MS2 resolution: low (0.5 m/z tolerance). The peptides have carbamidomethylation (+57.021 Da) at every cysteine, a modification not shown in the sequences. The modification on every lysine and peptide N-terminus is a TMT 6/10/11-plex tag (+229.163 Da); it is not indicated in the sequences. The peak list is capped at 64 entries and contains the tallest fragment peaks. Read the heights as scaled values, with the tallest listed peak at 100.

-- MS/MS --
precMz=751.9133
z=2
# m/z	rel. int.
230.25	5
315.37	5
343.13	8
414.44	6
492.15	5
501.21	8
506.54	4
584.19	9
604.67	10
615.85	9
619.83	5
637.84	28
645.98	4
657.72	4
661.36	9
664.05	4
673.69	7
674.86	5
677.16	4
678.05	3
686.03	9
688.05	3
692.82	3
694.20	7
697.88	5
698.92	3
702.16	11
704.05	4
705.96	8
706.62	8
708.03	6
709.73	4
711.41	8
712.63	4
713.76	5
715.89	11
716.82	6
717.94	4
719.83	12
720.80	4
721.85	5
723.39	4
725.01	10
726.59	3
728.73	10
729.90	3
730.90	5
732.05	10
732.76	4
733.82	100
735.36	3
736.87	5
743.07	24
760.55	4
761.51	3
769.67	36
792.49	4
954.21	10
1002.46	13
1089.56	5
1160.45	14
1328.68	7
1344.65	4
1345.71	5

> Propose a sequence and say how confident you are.
IASPLCTLNER
Probability: 0.99

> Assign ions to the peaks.
b1 at 343.13 | b3 at 501.21 | b5 at 711.41 | p-H2O++ at 743.07 | y8 at 1002.46 | y9 at 1089.56 | y10 at 1160.45 | b10 at 1328.68

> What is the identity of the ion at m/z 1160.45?
At m/z 1160.45 the ion is y10, which denotes the last 10 residues (ASPLCTLNER), charge 1+.

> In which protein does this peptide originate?
Cytochrome B pre-mRNA-processing protein 2 (CBP2, P03874), residues 236 to 246.